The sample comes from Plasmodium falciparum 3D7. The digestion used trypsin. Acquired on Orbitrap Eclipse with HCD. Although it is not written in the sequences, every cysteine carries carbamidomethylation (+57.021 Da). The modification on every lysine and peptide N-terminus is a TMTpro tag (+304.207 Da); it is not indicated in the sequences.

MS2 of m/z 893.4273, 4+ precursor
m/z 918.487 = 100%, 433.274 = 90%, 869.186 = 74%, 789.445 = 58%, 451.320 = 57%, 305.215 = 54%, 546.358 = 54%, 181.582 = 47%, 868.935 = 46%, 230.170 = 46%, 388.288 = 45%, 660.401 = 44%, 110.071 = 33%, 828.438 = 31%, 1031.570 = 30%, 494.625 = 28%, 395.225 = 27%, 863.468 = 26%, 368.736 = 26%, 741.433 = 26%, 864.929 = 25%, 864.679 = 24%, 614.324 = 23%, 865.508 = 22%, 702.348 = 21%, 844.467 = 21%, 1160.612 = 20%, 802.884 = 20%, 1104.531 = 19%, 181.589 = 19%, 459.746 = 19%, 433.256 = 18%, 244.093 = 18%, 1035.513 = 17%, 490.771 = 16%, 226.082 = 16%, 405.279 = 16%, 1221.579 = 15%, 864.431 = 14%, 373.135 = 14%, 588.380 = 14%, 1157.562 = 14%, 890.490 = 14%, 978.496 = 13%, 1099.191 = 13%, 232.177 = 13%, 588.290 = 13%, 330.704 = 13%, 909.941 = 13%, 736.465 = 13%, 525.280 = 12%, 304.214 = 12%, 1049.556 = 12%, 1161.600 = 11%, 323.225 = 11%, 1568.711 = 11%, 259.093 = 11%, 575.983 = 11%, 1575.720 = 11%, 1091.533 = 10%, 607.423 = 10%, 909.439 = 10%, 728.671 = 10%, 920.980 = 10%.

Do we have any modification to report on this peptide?
Yes, list phosphorylation on S16.

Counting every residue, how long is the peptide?
The peptide has 21 residues.

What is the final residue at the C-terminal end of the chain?
K, that is, lysine.

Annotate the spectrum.
226.08 -> NE-H2O internal, 244.09 -> NE internal, 259.09 -> EE internal, 304.21 -> y2++, 305.22 -> intact tag, 368.74 -> y3++, 373.14 -> NEE internal, 405.28 -> a1, 433.26 -> y4++, 433.27 -> b1, 451.32 -> y1, 490.77 -> y5++, 525.28 -> y6-H3PO4++, 546.36 -> b2, 607.42 -> y2, 660.40 -> b3, 736.47 -> y3, 741.43 -> y7-H3PO4++, 789.45 -> b4, 863.47 -> y9-H3PO4++, 865.51 -> y4, 868.94 -> precursor-H3PO4++++, 869.19 -> precursor-H3PO4++++ isotope, 890.49 -> a5, 918.49 -> b5, 920.98 -> y10-H3PO4++, 978.50 -> y11-H3PO4++, 1031.57 -> b6, 1035.51 -> y12-H3PO4++, 1049.56 -> y6-H3PO4, 1160.61 -> b7, 1221.58 -> y15-H3PO4++

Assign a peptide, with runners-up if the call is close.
{"QINEELENENDDEDKS(ph)DEERK": "99%"}